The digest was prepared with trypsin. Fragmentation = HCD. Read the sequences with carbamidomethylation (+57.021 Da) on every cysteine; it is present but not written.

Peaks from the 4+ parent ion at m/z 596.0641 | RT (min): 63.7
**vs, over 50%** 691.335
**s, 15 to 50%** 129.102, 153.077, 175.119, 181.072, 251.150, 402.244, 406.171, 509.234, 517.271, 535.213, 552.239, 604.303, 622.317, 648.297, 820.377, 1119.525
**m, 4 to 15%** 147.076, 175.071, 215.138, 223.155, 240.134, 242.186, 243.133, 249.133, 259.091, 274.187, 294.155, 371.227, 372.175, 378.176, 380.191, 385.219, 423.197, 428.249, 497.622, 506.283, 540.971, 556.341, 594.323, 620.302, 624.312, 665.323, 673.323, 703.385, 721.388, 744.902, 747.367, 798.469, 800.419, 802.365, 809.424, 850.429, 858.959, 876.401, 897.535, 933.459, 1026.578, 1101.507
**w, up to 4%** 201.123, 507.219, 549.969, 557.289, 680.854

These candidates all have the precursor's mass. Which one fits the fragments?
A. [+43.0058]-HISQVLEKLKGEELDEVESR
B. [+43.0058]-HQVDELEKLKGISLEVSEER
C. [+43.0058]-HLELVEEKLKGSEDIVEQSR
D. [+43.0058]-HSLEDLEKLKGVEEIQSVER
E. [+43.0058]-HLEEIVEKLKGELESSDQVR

E: [+43.0058]-HLEEIVEKLKGELESSDQVR. Counting the matched b and y ions gives 7 for A, 2 for B, 9 for C, 2 for D and 19 for E.

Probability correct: 99%
Assignments: 147.076 (int. SS-CO); 153.077 (a1); 175.071 (int. SS); 175.119 (y1); 181.072 (b1); 215.138 (int. LE-CO); 242.186 (int. KL); 243.133 (int. LE); 259.091 (int. EE); 274.187 (y2); 294.155 (b2); 371.227 (int. EKL); 372.175 (int. LEE); 385.219 (y3-NH3); 402.244 (y3); 423.197 (b3); 428.249 (int. LKGE); 517.271 (y4); 552.239 (b4); 604.303 (y5); 624.312 (y11(2+)); 665.323 (b5); 673.323 (y6-H2O); 680.854 (y12(2+)); 691.335 (y6); 744.902 (y13(2+)); 800.419 (y14-H2O(2+)); 802.365 (y7-H2O); 809.424 (y14(2+)); 820.377 (y7); 858.959 (y15(2+)); 933.459 (y8); 1101.507 (y10-H2O); 1119.525 (y10)